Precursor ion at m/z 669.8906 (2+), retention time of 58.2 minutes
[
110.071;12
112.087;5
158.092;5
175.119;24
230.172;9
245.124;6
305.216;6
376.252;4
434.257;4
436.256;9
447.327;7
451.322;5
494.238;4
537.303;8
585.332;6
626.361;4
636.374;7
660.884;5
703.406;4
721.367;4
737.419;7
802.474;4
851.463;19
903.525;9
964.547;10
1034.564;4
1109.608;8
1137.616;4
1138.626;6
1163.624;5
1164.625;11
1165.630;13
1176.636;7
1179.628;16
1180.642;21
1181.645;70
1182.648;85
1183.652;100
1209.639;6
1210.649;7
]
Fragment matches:
m/z 175.119: y1 +R
m/z 703.406: y6
m/z 802.474: y7 +V
m/z 903.525: y8 +T
m/z 436.256: b1 +[TMTpro]-M
m/z 537.303: b2 +T
m/z 636.374: b3 +V
m/z 737.419: b4 +T
m/z 851.463: b5 +N
m/z 964.547: b6 +L
m/z 158.092: y1-NH3
m/z 245.124: y2-NH3
m/z 585.332: y5-NH3
m/z 660.884: parent-H2O^2
m/z 112.087: imm(R-NH3)
m/z 305.216: whole tag
Interpretation: [TMTpro]-MTVTNLLSR (almost certain)
Chemical formula: C51[13C]7H104N14[15N]2O17S; Precursor error: +0.4 ppm; Bonds covered: 7 of 8; Protein: Leiomodin-1 (LMOD1, P29536); Position in protein: 461-469; Species: Homo sapiens; Order not shown by the fragments: L7-S8

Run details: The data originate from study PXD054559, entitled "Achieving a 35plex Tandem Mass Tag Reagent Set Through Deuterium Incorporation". Taxonomy: Homo sapiens. enzyme=trypsin. The fragments were produced by HCD.